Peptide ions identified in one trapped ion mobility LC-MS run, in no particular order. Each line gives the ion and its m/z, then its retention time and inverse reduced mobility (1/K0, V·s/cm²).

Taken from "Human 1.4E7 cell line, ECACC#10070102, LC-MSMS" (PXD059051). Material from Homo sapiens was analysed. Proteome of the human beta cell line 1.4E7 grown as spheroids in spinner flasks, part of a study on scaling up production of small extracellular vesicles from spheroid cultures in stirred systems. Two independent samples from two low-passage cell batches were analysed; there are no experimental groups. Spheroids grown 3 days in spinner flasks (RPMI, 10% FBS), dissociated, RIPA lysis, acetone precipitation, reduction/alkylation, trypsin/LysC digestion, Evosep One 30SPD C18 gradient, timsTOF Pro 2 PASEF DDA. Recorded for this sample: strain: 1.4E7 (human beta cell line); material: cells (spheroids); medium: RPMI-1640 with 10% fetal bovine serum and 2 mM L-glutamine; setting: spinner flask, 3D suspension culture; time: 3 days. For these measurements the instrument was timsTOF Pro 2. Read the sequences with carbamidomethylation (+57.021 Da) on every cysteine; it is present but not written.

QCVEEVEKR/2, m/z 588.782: 5.4 min, 1/K0 0.860
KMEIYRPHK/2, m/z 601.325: 6.9 min, 1/K0 0.879
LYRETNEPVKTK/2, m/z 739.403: 5.9 min, 1/K0 0.983
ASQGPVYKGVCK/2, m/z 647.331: 8.3 min, 1/K0 0.944
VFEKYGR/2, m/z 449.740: 8.2 min, 1/K0 0.806
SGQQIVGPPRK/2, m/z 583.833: 8.1 min, 1/K0 0.872
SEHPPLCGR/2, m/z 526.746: 6.6 min, 1/K0 0.806
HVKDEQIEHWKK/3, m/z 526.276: 6.5 min, 1/K0 0.792
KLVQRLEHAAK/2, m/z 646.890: 6.2 min, 1/K0 0.962
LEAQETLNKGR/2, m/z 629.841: 8.4 min, 1/K0 0.920
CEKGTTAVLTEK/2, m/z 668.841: 8.9 min, 1/K0 0.935
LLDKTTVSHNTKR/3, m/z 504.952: 5.0 min, 1/K0 0.785
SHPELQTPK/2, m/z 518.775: 7.9 min, 1/K0 0.846
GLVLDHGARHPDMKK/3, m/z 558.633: 8.1 min, 1/K0 0.822
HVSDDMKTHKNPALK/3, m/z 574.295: 4.9 min, 1/K0 0.801
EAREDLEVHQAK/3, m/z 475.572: 6.6 min, 1/K0 0.759
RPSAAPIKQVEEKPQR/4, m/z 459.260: 7.6 min, 1/K0 0.783
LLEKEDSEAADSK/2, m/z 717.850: 6.8 min, 1/K0 0.978
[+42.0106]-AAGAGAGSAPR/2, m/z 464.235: 7.8 min, 1/K0 0.803
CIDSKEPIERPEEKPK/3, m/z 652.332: 8.4 min, 1/K0 0.876
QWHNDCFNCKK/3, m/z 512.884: 8.5 min, 1/K0 0.762
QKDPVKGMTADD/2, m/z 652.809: 8.1 min, 1/K0 0.891
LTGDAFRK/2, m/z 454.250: 8.3 min, 1/K0 0.805